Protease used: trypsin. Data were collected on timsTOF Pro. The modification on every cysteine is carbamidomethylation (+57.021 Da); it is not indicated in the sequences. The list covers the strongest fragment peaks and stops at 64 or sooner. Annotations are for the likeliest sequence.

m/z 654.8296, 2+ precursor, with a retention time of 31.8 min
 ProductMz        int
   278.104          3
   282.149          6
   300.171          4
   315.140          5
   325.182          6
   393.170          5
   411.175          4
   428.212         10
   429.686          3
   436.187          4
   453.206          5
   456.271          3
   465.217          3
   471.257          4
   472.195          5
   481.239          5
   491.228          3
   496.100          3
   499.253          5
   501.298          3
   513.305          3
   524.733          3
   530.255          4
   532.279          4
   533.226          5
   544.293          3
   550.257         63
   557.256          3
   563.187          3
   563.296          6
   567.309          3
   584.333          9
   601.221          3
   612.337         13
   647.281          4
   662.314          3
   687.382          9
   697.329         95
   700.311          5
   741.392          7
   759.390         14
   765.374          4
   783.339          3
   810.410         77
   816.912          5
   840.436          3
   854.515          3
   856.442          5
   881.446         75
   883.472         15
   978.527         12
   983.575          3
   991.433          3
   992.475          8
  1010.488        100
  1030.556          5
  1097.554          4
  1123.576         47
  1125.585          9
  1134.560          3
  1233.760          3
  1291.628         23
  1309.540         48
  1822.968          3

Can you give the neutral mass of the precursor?
Result 1307.645 Da; calc: (m/z − 1.00728) × 2.

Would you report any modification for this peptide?
No.

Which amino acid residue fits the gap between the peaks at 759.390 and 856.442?
The distance between the peaks is 97.052, which fits the residue mass of proline (P), 97.053.

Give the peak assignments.
453.206 y3
550.257 y4
697.329 y5
810.410 y6
881.446 y7
1010.488 y8
1123.576 y9
428.212 b4
499.253 b5
612.337 b6
759.390 b7
856.442 b8
1134.560 b10
436.187 y3-NH3
533.226 y4-NH3
992.475 y8-H2O
282.149 b3-NH3
481.239 b5-H2O
741.392 b7-H2O
471.257 a5
584.333 a6

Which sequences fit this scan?
GQIEALFPYDR [99%]